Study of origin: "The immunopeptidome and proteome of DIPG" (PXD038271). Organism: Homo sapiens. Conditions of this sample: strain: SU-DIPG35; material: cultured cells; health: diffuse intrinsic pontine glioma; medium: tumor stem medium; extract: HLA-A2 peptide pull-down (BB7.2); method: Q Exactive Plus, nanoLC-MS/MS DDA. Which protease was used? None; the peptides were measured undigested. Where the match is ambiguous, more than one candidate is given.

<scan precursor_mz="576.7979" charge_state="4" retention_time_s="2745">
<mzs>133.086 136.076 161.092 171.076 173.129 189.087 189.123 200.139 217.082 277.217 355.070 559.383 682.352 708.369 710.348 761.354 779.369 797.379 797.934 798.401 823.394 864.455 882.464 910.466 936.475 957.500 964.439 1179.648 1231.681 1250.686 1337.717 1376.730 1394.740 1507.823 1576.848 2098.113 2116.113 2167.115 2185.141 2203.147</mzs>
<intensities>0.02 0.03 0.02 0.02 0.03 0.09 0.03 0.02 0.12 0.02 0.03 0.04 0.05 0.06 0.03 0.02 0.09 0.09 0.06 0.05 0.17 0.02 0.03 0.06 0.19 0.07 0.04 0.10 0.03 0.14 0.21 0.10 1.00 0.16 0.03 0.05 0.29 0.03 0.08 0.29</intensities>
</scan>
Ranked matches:
1. TSTRTYSLGSALRPSTSRSLY (99%)
Calculated mass: 2303.1870 Da
Precursor mass error: -10.6 ppm
Cleavages seen: 9 of 20
Taxon: Homo sapiens
Marked peaks: y10+ at 1179.65; y11+ at 1250.69; y12+ at 1337.72; y14+ at 1507.82; y15++ at 797.93; y19+ at 2116.11; y20+ at 2203.15; b2+ at 189.09; b6+ at 710.35; b7+ at 797.38; b8+ at 910.47; b13+ at 1394.74; y15-H2O+ at 1576.85; y19-H2O+ at 2098.11; y20-H2O+ at 2185.14; b2-H2O+ at 171.08; b7-H2O+ at 779.37; b13-H2O+ at 1376.73; a2+ at 161.09; a6+ at 682.35; a8+ at 882.46; imm(Y) at 136.08
Probable second peptide in the scan: SEIDARYEGL, 2+, precursor 576.78. Ions: y2+ at 189.12; b2+ at 217.08; y6+ at 708.37; y7+ at 823.39; y8+ at 936.48; b8+ at 964.44